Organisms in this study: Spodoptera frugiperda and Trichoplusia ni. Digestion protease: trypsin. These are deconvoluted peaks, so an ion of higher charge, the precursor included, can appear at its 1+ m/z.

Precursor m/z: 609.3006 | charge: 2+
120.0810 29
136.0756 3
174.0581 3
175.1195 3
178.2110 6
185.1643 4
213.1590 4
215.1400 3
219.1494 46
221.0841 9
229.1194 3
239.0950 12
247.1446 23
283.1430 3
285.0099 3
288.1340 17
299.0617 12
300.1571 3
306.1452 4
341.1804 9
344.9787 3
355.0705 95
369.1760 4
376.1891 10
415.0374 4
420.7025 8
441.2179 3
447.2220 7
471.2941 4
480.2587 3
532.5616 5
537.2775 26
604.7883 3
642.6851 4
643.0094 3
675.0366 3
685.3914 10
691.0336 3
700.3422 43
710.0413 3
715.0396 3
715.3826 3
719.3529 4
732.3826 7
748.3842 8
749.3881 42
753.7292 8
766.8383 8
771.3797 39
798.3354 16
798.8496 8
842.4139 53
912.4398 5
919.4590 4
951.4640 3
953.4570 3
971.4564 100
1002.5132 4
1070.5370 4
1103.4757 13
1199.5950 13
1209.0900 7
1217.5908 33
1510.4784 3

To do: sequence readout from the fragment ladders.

The neutral mass calculated from the precursor m/z 609.3006 and charge 2+ is 1216.587 Da.

y series, C-terminal residue first, counted from water plus a proton (19.018):
y1 175.1195: +156.1017 = R
y? 480.2587: +305.1392 = residues left unassigned
y? 537.2775: +57.0188 = G
y? 700.3422: +163.0647 = Y
y? 771.3797: +71.0375 = A
y? 842.4139: +71.0342 = A
y? 971.4564: +129.0425 = E
y? 1070.5370: +99.0806 = V
MH+ - last y ion: 147.06 = F

We read the b series from the N-terminus, starting from a proton (1.007):
b2 247.1446: +246.1373 = a gap that fits F + V (order open)
b3 376.1891: +129.0445 = E
b4 447.2220: +71.0329 = A

Together the steps give FVEAAYG[305.1392 Da]R, with each open stretch written as its mass.

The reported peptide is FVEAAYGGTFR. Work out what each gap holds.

The gap of 305.1392 is GTF, calculated 305.138.
The peptide's calculated mass is 1216.588 Da.

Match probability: 0.99
Peak annotations: 120.08 = immonium F | 136.08 = immonium Y | 175.12 = y1 | 219.15 = a2 | 229.12 = internal VE | 247.14 = b2 | 300.16 = internal VEA | 306.15 = internal AAY | 376.19 = b3 | 447.22 = b4 | 480.26 = y4 | 537.28 = y5 | 700.34 = y6 | 771.38 = y7 | 842.41 = y8 | 953.46 = y9-H2O | 971.46 = y9 | 1070.54 = y10 | 1217.59 = prec